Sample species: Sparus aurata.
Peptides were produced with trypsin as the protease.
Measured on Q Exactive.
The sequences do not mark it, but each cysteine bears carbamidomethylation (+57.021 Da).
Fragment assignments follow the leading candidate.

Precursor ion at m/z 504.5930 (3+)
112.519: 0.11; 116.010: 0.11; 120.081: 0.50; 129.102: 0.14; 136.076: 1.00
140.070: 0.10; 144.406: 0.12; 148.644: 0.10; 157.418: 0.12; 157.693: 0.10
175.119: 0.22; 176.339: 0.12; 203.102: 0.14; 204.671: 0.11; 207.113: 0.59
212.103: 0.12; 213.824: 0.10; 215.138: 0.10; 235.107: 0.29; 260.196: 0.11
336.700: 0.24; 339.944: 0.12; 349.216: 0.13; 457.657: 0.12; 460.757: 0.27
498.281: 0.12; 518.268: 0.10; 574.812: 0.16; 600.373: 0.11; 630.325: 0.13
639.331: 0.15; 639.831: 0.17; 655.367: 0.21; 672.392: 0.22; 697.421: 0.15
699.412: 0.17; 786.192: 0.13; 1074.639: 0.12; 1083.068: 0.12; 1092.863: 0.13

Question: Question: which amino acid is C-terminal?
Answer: Arginine, symbol R.

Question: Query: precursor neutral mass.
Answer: That works out to 1510.757 Da: (m/z − 1.00728) × 3.

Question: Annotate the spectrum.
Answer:
175.12	y1 +R
672.39	y5
336.70	y5(2+)
460.76	y7(2+) +FT
518.27	y8(2+) +D
574.81	y9(2+) +I
639.33	y10(2+) +E
235.11	b2 +AY
655.37	y5-NH3
630.33	y10-H2O(2+)
207.11	a2
498.28	int(PPFR)
120.08	F immonium
136.08	Y immonium
639.83	y10(2+) iso1

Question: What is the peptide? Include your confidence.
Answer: AYEIDFTPPFRR (almost certain, 99%)

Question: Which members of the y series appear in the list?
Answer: y1, y5, y7, y8, y9 and y10.